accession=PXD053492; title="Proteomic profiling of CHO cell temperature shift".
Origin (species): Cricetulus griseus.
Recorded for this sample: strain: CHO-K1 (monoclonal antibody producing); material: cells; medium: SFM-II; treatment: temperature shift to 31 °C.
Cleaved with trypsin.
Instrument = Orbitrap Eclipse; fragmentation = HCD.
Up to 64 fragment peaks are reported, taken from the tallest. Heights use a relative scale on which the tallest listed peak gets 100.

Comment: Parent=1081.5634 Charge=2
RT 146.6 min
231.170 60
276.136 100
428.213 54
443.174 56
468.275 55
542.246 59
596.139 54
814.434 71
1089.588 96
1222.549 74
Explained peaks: y2 +VL (231.170), b2 +FQ (276.136), b7 (814.434), b9 +QF (1089.588), internal SPEE (443.174)
Potential peptides:
* FQISPQLQFSPEEVLGMVL | 60%
* something else | 40%
Measured neutral mass: 2161.112 Da